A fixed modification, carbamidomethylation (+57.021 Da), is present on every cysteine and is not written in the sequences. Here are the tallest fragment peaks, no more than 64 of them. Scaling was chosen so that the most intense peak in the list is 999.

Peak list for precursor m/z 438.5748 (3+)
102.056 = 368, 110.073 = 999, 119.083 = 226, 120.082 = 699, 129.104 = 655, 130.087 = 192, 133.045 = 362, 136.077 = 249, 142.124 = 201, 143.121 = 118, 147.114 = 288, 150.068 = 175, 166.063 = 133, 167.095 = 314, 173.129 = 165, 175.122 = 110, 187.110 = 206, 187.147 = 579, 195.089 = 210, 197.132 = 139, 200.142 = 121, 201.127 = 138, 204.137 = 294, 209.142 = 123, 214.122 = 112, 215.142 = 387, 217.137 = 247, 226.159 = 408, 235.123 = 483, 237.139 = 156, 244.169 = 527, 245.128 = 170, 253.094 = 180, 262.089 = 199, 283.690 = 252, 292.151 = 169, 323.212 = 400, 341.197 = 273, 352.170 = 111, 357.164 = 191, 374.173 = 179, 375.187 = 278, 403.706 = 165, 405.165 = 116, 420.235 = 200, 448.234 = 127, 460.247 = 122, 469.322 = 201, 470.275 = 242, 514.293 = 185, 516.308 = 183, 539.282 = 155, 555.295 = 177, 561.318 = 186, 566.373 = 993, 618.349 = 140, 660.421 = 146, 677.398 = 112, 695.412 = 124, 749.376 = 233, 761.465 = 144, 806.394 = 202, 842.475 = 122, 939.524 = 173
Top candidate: LTCPFEPPKPK (0.99)
Molecular formula: C61H96N14O16S
Theoretical neutral mass: 1312.6849 Da
Error: +13.4 ppm
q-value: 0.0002
Source protein: T-complex protein 1 subunit epsilon (CCT5, P48643)
Termini: one end was not made by the enzyme
Residues the ladder does not order: L1-T2, P8-K9
Fragment matches:
102.056: immonium E
120.082: immonium F
129.104: y1-H2O
130.087: y1-NH3
133.045: immonium C(cam)
147.114: y1
187.147: a2
197.132: b2-H2O
215.142: b2
226.159: y2-H2O
244.169: y2
283.690: y5²⁺
323.212: PPK internal
357.164: b3-H2O
374.173: PFE internal
405.165: CPF internal
469.322: y4
470.275: y8²⁺
566.373: y5
677.398: y6-H2O
695.412: y6
842.475: y7
939.524: y8

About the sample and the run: The sample was obtained from Homo sapiens. Peptides were generated by digestion with trypsin. Instrument: Q Exactive; fragmentation: HCD.